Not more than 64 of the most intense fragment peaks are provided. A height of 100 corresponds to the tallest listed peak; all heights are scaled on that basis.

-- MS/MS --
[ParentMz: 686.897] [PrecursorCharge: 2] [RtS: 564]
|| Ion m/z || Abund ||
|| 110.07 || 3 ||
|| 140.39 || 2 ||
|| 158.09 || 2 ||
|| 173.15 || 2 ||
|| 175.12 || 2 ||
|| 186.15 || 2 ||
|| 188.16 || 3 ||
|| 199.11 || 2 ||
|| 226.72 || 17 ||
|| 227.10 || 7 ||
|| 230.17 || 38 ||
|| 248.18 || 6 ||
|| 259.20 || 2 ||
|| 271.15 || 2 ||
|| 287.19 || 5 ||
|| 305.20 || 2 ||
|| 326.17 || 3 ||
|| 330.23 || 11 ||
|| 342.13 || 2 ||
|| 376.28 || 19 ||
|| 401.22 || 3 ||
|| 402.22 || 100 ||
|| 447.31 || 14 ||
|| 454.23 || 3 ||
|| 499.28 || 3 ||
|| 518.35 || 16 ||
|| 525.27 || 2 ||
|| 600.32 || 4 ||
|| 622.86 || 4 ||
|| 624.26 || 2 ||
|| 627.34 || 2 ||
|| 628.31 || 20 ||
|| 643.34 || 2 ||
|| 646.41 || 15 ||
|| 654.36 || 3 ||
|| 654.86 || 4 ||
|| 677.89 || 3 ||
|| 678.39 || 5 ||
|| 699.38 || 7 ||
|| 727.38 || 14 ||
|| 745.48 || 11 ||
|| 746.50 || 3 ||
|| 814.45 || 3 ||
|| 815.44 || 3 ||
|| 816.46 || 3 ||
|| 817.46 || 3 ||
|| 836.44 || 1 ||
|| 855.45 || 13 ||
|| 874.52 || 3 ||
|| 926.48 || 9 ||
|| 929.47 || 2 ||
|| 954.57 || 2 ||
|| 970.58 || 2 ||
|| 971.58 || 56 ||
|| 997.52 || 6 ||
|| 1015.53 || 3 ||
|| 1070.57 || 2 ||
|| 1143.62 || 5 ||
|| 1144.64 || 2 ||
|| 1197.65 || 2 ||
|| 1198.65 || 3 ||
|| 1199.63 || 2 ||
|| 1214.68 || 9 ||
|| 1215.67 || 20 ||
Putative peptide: [+229.1629]-GDPEVQAAK[+229.1629]
Confidence: 90%
PTMs: a TMT 6/10/11-plex tag on the N-terminus and a TMT 6/10/11-plex tag on K9
Intensity explained: 73%
Bond coverage: 8 of 8
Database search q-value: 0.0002
Observed mass: 1371.779 Da
Residues whose order the peaks leave open: none
Peaks accounted for: int(PE-CO) = 199.11; int(PE) = 227.10; tag ion = 230.17; a(1) = 259.20; int(QAA) = 271.15; b(1) = 287.19; int(PEV) = 326.17; int(DPE) = 342.13; y(1) = 376.28; b(2) = 402.22; y(2) = 447.31; int(PEVQ) = 454.23; b(3) = 499.28; y(3) = 518.35; int(PEVQA) = 525.27; a(4) = 600.32; b(4) = 628.31; y(4) = 646.41; precursor-H2O++ = 677.89; precursor-NH3++ = 678.39; b(5) = 727.38; y(5) = 745.48; y(5) isotope = 746.50; b(6) = 855.45; y(6) = 874.52; b(7) = 926.48; y(7) = 971.58; b(8) = 997.52

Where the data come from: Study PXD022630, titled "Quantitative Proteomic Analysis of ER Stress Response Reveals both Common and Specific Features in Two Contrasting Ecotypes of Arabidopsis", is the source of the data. This one is from Arabidopsis thaliana. Recorded for this sample: material: whole seedlings. Digestion was done with trypsin. Mass spectrometer: Q Exactive. Fragmentation method: HCD.